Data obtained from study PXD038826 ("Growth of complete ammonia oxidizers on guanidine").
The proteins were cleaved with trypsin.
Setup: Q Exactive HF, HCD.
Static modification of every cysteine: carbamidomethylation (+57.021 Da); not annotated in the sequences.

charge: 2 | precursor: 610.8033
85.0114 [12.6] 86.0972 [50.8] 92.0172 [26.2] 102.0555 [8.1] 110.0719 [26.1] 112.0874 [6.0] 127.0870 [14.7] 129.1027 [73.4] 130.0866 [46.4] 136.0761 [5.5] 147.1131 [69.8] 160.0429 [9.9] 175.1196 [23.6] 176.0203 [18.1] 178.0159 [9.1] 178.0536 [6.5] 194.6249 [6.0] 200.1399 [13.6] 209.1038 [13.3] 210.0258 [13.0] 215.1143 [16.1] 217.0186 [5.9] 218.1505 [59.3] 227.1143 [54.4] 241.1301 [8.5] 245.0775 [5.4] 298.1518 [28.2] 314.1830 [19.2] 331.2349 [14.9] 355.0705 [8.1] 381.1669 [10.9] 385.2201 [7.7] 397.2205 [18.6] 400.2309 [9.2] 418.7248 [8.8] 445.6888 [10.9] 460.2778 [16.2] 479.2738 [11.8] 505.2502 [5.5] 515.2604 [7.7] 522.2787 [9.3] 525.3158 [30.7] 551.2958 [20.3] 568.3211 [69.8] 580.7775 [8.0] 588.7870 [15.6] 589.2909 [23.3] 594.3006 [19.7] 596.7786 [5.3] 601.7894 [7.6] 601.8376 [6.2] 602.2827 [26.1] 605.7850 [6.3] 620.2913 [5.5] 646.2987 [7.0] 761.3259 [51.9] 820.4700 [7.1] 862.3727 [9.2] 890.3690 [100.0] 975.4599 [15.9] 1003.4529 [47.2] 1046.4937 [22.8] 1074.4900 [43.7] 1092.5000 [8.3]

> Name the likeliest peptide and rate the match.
{"TREQMDELAK": 0.99}

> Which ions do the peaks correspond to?
890.3690 -> b7, 129.1027 -> y1-H2O, 147.1131 -> y1, 218.1505 -> y2, 761.3259 -> b6, 86.0972 -> immonium L/I, 1003.4529 -> b8, 130.0866 -> y1-NH3, 1074.4900 -> b9, 602.2827 -> prec-NH3 2+, 1046.4937 -> a9, 460.2778 -> y4, 975.4599 -> a8, 331.2349 -> y3, 200.1399 -> y2-H2O, 445.6888 -> b7 2+, 381.1669 -> b6 2+, 862.3727 -> a7, 241.1301 -> b2-NH3, 102.0555 -> immonium E, 515.2604 -> b4, 646.2987 -> b5, 112.0874 -> immonium R-NH3, 245.0775 -> int DE

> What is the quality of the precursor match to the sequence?
Calculated m/z 610.8006 implies an error of +4.4 ppm.

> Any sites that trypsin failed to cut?
Yes; the enzyme missed 1, after R2.